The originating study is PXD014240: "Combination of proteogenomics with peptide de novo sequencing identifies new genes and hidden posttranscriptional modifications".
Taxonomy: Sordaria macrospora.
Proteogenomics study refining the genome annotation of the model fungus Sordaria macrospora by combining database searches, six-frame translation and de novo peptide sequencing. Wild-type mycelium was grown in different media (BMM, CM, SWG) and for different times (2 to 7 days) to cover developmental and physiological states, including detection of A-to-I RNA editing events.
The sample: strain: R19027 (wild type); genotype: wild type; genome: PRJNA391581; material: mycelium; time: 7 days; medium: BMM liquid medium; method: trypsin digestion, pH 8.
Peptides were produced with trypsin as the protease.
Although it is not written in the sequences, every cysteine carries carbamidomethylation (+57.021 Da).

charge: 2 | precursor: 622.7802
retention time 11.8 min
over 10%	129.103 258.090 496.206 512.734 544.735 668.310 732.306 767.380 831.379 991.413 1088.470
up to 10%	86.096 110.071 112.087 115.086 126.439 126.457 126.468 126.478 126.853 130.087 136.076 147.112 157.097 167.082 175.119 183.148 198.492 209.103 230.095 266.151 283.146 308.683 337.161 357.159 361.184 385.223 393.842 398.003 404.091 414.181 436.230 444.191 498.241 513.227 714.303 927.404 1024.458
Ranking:
- GVPCVSM(+15.99)HGER [99%]
Modified residues: oxidation on M7 | Elemental formula: C49H81N17O17S2 | Precursor error: +1.7 ppm | Matched intensity: 86% | Backbone bonds with an ion: 7 of 10 | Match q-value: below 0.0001 | Source protein: RNA helicase (SMACR_05246, A0A8S8ZUH8) | Residues: 438-448 | Organism: Sordaria macrospora | Residues the ladder does not order: G1-V2, S6-M7, G9-E10
Ions assigned:
- 175.119: y1
- 361.184: y3
- 498.241: y4
- 732.306: y6
- 831.379: y7
- 991.413: y8
- 496.206: y8^2
- 1088.470: y9
- 544.735: y9^2
- 157.097: b2
- 414.181: b4
- 668.310: y6-64
- 714.303: y6-18
- 767.380: y7-64
- 1024.458: y9-64
- 512.734: y9-64^2
- 129.103: a2
- 230.095: internal-PC-28
- 258.090: internal-PC
- 357.159: internal-VPC
- 444.191: internal-PCVS
- 110.071: Imm-H
- 112.087: Imm-R-17